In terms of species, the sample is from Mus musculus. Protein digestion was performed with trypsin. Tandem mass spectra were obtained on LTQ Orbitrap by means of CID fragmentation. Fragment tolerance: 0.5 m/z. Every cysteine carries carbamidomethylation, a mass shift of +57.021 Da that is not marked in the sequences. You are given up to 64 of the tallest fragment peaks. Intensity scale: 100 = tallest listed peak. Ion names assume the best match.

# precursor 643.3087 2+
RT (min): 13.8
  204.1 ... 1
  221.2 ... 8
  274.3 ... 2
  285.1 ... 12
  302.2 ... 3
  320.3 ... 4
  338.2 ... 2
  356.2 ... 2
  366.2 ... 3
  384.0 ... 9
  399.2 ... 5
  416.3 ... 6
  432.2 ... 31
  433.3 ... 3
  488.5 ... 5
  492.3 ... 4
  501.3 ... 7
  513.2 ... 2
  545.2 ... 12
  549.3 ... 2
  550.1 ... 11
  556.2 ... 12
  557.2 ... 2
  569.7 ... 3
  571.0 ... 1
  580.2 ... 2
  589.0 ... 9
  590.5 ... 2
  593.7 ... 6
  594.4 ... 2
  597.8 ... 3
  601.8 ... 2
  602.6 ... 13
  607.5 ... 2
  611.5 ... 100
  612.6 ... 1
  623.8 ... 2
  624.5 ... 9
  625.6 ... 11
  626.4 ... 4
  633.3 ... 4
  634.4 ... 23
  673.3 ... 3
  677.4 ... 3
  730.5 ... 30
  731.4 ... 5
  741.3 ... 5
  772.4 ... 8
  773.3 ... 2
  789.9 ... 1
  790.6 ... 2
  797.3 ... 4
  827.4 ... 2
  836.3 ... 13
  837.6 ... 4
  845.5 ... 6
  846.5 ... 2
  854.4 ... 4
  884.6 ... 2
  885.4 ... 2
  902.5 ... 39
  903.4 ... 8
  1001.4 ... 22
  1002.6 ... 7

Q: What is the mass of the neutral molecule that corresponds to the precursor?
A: First m/z − 1.00728, then × 2: 1284.603 Da.

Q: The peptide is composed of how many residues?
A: 11 amino acid residues.

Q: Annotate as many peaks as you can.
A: 432.2 y3 +PCR; 545.2 y4 +L; 673.3 y5 +K; 730.5 y6 +G; 845.5 y7 +D; 902.5 y8 +G; 1001.4 y9 +V; 501.3 y9(2+); 285.1 b2 +M[Oxidation]H; 384.0 b3 +V; 556.2 b5 +GD; 741.3 b7 +GK; 854.4 b8 +L; 366.2 b3-18; 836.3 b8-18; 356.2 a3; 634.4 precursor-18(2+); 433.3 y3+i; 557.2 b5+i; 731.4 y6+i; 846.5 y7+i; 903.4 y8+i

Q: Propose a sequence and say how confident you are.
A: M[Oxidation]HVGDGKLPCR
Confidence: 0.99

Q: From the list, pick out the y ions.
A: y3, y4, y5, y6, y7, y8 and y9.